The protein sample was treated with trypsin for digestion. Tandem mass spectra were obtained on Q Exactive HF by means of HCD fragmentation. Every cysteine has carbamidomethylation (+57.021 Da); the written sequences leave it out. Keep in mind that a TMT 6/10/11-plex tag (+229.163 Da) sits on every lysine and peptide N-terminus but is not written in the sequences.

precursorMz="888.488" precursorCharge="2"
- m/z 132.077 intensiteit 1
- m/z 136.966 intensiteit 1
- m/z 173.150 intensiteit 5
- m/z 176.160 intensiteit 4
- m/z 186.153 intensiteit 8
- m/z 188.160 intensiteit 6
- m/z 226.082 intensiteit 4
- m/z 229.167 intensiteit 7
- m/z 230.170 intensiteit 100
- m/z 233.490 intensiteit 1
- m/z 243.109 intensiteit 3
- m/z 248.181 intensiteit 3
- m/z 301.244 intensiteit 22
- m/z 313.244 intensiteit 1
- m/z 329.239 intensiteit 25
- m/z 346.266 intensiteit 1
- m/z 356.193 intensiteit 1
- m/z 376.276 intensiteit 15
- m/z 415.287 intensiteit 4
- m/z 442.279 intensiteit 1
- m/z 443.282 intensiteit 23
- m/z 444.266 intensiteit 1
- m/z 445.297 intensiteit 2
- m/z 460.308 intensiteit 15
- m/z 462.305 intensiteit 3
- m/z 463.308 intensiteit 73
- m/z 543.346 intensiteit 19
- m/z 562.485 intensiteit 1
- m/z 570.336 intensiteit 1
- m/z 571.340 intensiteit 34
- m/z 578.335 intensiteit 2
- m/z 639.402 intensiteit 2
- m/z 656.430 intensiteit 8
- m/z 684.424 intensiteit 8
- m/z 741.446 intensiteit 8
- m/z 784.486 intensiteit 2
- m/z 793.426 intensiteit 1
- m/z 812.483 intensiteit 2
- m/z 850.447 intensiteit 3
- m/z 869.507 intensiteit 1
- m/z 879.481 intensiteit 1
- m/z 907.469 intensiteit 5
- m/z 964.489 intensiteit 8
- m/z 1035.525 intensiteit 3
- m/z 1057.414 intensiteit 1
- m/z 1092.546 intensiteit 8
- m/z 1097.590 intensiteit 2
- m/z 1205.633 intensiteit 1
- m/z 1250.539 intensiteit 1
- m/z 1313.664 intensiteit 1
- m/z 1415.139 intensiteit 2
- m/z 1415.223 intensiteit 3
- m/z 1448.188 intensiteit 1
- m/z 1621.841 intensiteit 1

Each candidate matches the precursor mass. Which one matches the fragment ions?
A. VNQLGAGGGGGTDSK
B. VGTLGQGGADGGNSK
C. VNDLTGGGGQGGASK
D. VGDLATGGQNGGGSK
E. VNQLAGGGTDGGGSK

A

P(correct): 99%
Annotated peaks:
tag ion 230.17
internal NQ 243.11
a1 301.24
b1 329.24
internal NQL 356.19
y1 376.28
a2 415.29
b2 443.28
y2-H2O 445.30
y2 463.31
a3 543.35
b3 571.34
y3 578.34
a4 656.43
b4 684.42
b5 741.45
a6 784.49
y6 793.43
b6 812.48
y7 850.45
b7 869.51
p-H2O^2 879.48
y8 907.47
y9 964.49
y10 1035.53
y11 1092.55
b11 1097.59
y12 1205.63
b13 1313.66